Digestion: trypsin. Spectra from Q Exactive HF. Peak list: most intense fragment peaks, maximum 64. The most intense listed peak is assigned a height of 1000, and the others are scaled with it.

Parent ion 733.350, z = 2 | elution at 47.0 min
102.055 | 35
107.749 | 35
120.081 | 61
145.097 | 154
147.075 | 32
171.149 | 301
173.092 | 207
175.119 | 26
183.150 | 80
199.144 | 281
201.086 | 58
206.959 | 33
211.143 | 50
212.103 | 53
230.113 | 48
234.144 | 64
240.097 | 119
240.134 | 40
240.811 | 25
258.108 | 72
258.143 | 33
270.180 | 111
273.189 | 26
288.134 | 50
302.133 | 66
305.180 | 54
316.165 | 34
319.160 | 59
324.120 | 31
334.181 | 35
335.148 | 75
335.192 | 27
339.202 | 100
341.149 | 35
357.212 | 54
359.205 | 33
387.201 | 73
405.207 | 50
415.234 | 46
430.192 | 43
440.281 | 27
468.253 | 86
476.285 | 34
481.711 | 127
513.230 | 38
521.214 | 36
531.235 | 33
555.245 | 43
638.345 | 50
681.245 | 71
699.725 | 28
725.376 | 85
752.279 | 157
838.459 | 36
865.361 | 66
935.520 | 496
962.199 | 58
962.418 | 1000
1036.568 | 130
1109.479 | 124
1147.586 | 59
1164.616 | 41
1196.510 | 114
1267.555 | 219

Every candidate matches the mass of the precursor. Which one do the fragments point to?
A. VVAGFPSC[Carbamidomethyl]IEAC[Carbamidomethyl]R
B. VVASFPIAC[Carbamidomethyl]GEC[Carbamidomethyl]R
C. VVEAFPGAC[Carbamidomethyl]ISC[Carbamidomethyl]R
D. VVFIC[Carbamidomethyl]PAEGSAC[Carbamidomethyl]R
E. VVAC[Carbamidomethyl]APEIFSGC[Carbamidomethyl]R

VVASFPIAC[Carbamidomethyl]GEC[Carbamidomethyl]R, candidate B.

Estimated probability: 0.99
Fragment annotation: y1 at 175.119; y2 at 335.148; y4 at 521.214; y5 at 681.245; y6 at 752.279; y7 at 865.361; y8 at 962.418; y8^2 at 481.711; y9 at 1109.479; y9^2 at 555.245; y10 at 1196.510; y11 at 1267.555; b2 at 199.144; b3 at 270.180; b4 at 357.212; b4-H2O at 339.202; a2 at 171.149; internal-PI-CO at 183.150; internal-PI at 211.143; internal-VAS-H2O at 240.134; internal-VAS at 258.143; imm(E) at 102.055; imm(F) at 120.081
Probably mixed in: TAEQTPLSGLYASK/2 at m/z 733.38, with b2 at 173.092; y2 at 234.144; b3 at 302.133; y3 at 305.180; b4 at 430.192; b5 at 531.235; y6 at 638.345; y7 at 725.376; y8 at 838.459; y9 at 935.520; y10 at 1036.568; y11 at 1164.616